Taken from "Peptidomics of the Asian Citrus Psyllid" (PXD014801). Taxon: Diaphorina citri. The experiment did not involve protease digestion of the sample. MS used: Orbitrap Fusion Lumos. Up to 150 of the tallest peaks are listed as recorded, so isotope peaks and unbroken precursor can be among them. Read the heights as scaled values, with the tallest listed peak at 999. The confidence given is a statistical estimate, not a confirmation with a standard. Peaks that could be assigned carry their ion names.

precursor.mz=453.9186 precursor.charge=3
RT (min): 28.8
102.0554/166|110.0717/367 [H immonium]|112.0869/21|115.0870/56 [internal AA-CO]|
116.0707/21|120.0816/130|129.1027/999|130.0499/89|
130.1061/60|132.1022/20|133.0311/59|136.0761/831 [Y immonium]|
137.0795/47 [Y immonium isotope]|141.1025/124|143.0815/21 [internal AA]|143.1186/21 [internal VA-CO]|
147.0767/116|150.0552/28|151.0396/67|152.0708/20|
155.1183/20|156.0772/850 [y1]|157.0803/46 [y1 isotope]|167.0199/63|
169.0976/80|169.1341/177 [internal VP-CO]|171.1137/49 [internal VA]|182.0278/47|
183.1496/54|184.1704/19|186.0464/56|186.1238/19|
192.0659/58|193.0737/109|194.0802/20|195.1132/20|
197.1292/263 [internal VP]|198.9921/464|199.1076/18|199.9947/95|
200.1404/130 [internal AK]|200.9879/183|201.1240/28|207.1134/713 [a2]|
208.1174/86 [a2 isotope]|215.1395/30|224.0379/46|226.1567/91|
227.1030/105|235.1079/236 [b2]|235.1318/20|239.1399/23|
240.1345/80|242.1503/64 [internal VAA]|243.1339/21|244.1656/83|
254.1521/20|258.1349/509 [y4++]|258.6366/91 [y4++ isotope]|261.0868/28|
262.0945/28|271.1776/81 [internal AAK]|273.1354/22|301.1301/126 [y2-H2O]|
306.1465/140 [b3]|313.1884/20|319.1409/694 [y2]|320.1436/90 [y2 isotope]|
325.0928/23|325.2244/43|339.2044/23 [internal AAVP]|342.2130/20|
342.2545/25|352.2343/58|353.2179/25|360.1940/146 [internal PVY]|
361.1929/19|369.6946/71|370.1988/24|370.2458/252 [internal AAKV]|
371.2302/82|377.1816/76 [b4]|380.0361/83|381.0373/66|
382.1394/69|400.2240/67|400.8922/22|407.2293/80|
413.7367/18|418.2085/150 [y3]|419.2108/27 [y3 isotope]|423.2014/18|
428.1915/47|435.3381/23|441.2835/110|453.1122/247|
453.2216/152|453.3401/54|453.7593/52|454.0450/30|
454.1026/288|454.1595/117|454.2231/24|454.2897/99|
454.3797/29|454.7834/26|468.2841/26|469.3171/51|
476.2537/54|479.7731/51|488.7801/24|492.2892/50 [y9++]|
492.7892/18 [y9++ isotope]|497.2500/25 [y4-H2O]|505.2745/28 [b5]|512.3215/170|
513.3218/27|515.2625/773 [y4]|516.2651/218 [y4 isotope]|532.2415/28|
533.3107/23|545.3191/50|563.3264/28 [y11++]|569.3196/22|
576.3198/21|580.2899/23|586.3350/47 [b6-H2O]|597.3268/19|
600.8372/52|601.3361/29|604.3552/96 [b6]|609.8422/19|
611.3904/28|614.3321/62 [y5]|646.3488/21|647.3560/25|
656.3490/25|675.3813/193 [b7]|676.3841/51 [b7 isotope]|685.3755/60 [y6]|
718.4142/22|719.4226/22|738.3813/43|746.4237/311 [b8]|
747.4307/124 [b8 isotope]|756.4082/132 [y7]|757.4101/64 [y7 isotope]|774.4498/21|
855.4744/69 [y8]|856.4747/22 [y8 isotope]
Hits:
  AYAAKVAAVPVYH (99%)
Modified residues: none
Monoisotopic mass: 1358.7347 Da
Matched intensity: 56%
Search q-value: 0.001
Source protein: Cuticle protein 7-like (LOC103519424, A0A1S3DIR9)
Precursor neutral mass: 1358.734 Da
Order not fixed by the main ion series: A1-Y2